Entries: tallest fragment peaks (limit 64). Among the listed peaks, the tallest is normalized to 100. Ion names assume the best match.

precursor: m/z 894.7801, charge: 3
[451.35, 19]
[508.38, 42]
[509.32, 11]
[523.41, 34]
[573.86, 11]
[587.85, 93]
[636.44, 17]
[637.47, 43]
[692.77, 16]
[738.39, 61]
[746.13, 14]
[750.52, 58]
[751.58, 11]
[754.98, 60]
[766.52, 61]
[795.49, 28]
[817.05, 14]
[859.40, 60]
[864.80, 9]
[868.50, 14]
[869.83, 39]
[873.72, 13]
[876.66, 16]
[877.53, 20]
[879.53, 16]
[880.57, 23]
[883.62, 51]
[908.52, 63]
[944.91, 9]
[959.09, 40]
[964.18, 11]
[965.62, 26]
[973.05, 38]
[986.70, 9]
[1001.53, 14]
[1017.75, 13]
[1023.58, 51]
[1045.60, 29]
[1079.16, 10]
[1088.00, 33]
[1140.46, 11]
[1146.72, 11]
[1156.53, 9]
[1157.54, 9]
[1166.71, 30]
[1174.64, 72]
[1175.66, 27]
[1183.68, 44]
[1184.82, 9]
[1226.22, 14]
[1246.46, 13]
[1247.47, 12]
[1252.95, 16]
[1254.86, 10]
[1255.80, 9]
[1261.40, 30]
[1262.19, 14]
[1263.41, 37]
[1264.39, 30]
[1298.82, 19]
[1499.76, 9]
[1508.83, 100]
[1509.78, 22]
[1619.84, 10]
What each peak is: 451.35 y1+ +K(tmtpro), 508.38 y2+ +G, 637.47 y3+ +E, 766.52 y4+ +E, 965.62 y6+ +AQ, 1183.68 y7+ +W(diox), 1298.82 y8+ +D, 1508.83 y10+ +PL, 754.98 y10++, 944.91 y13++ +LHE, 973.05 y14++ +G, 738.39 b4+, 795.49 b5+ +G, 908.52 b6+ +L, 1045.60 b7+ +H, 523.41 b7++, 1174.64 b8+ +E, 587.85 b8++, 636.44 b9++ +P, 1499.76 b11+ +LD, 750.52 b11++, 859.40 b12++ +W(diox), 959.09 b14++ +AQ, 1023.58 b15++ +E, 877.53 y5-NH3+, 1166.71 y7-NH3+, 746.13 y10-H2O++, 1619.84 y11-H2O+, 964.18 y14-H2O++, 1157.54 b8-NH3+, 880.57 a6+, 1088.00 b16++ or y16++, 1175.66 b8+ isotope, 1184.82 y7+ isotope, 1509.78 y10+ isotope
Proposed peptides:
  (tmtpro)-FGNDGLHEPLDW(diox)AQEEGK(tmtpro) | 90%
Modified residues: a TMTpro tag on the N-terminus, dioxidation on W12 and a TMTpro tag on K18
Explained intensity: 73%
Cleavages seen: 13 of 17
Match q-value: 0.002
Protein match: Pseudouridylate synthase 1 homolog (PUS1, Q9Y606)
Observed mass: 2681.318 Da
Order not fixed by the main ion series: F1-D4, A13-Q14

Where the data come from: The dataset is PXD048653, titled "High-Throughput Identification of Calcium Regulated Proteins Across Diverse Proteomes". Species of origin: Homo sapiens. HEK293T lysate mixed with EGTA, CaCl2, MgCl2 or both, heated 42-62 °C, soluble fraction collected; reduced, alkylated, SP3 cleanup, LysC/trypsin digestion, TMTpro labelling, fractionation; Orbitrap Eclipse LC-MS/MS. Sample conditions: strain: HEK293T; material: cell lysate, soluble fraction after heating; treatment: thermal gradient 42-62 °C (PISA); fraction: 2. The sample was digested using trypsin. Acquired on Orbitrap Eclipse with CID. Fragments were measured at unit resolution, so match them within 0.5 m/z.